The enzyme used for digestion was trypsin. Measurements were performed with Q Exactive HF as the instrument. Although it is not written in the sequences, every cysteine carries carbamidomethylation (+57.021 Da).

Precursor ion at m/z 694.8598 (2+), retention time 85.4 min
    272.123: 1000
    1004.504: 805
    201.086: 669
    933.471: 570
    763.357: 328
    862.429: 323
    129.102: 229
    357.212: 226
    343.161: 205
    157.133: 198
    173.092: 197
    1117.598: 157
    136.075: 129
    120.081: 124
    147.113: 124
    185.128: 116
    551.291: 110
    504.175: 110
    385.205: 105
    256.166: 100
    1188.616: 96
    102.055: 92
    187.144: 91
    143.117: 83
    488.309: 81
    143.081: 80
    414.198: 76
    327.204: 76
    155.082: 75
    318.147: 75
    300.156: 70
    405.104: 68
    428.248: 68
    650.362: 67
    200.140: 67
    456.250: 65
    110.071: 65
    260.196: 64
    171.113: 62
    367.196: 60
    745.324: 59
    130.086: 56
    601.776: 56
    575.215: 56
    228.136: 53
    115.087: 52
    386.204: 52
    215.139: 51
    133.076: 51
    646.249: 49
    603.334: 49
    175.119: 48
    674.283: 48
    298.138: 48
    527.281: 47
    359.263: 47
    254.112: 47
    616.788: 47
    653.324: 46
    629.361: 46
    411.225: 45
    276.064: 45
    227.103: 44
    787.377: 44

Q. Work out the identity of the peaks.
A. 147.113 -> y1 +K, 260.196 -> y2 +L, 359.263 -> y3 +V, 488.309 -> y4 +E, 603.334 -> y5 +D, 763.357 -> y6 +C, 862.429 -> y7 +V, 933.471 -> y8 +A, 1004.504 -> y9 +A, 1117.598 -> y10 +I, 1188.616 -> y11 +A, 201.086 -> b2 +AE, 272.123 -> b3 +A, 385.205 -> b4 +I, 456.250 -> b5 +A, 527.281 -> b6 +A, 129.102 -> y1-H2O, 130.086 -> y1-NH3, 254.112 -> b3-H2O, 367.196 -> b4-H2O, 173.092 -> a2, 357.212 -> a4, 428.248 -> a5, 115.087 -> AA-CO internal, 143.081 -> AA internal, 143.117 -> AV-CO internal, 157.133 -> AI-CO internal, 171.113 -> AV internal, 185.128 -> AI internal, 256.166 -> AIA internal, 276.064 -> CD internal, 327.204 -> AIAA internal, 405.104 -> CDE internal, 504.175 -> VCDE internal, 102.055 -> imm E

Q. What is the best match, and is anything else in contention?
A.
1. AEAIAAVCDEVLK - confident

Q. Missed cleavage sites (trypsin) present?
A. Missed cleavages: none.

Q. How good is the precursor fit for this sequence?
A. The error is +2.4 ppm, given a calculated m/z of 694.8581.

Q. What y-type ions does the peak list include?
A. y1, y2, y3, y4, y5, y6, y7, y8, y9, y10 and y11.

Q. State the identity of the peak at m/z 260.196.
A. The ion y2 gives the peak at m/z 260.196; it corresponds to the last 2 residues (LK), charge 1+.